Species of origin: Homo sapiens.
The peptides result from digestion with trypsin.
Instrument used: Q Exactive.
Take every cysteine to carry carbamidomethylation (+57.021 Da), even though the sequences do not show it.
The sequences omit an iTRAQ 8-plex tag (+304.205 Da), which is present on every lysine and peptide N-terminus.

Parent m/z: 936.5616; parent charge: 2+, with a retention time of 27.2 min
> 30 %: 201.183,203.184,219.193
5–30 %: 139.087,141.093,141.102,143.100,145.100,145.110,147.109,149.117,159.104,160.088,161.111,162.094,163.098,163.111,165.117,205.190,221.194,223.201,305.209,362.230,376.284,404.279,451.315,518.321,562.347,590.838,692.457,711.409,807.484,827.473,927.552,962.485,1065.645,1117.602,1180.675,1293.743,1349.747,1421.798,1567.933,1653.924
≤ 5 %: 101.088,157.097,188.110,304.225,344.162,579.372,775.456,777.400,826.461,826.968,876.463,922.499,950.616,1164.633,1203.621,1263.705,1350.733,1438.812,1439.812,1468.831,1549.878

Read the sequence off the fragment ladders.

At charge 2+, a precursor m/z of 936.5616 gives a neutral mass of 1871.109 Da.

The y-ion series, read from the C-terminus, with a start of 19.018 (water plus a proton):
y1 451.315: +432.297 = K(+304.21)
y2 579.372: +128.057 = Q
y3 692.457: +113.085 = L/I
y4 807.484: +115.027 = D
MH+ minus the last y ion: 1064.63 = a gap (residues unknown)

b ladder from the N-terminus, baseline proton = 1.007:
b1 404.279: +403.272 = V with the terminal +304.21
b2 518.321: +114.042 = N
b3 950.616: +432.295 = K(+304.21)
b4 1065.645: +115.029 = D
b5 1180.675: +115.030 = D
b6 1293.743: +113.068 = L/I
b7 1421.798: +128.055 = Q
From the last b ion to the whole peptide (MH+ - H2O): 432.31 = K(+304.21)

The assignment is VNKDDIQK, and calculation gives its mass as 1871.124 Da. The steps do not tell L from I, so the letters chosen there are not shown by the ladders.

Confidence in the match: 99%
Fragment ions: 305.21 [whole tag], 376.28 [a1], 404.28 [b1], 451.32 [y1], 518.32 [b2], 562.35 [y2-NH3], 579.37 [y2], 590.84 [b5²⁺], 692.46 [y3], 711.41 [b7²⁺], 777.40 [int. NKDD], 807.48 [y4], 927.55 [precursor-H2O²⁺], 950.62 [b3], 1065.65 [b4], 1180.68 [b5], 1293.74 [b6], 1421.80 [b7]